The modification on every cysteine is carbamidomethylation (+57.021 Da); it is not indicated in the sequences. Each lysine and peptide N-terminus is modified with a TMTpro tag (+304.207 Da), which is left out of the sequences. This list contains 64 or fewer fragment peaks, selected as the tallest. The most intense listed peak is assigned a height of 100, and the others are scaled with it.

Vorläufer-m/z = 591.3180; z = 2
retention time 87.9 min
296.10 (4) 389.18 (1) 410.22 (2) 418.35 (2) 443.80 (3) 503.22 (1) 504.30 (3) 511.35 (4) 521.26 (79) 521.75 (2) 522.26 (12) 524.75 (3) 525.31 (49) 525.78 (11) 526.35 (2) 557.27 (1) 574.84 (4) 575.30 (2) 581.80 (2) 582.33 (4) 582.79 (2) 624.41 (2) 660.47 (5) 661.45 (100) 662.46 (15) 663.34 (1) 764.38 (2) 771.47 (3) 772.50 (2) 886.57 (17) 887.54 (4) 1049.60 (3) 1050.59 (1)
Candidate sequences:
  LGWPQYN | 95%
Modifications: only the fixed ones
Elemental formula: C50[13C]7H81N11[15N]2O14
Monoisotopic mass: 1180.6201 Da
Intensity explained: 67%
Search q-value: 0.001
Residues whose order the peaks leave open: G2-W3, P4-Q5
Fragment matches: 296.10 is y2+ | 418.35 is b1+ | 504.30 is y4-NH3+ | 521.26 is y4+ | 582.33 is precursor-H2O++ | 661.45 is b3+ | 662.46 is b3+ isotope | 764.38 is y6+ | 886.57 is b5+ | 887.54 is b5+ isotope | 1049.60 is b6+ | 1050.59 is b6+ isotope

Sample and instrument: Organism(s): Macaca mulatta. Digestion: trypsin. Acquisition was done on Orbitrap Fusion. Expect fragment mass errors of up to 0.5 m/z.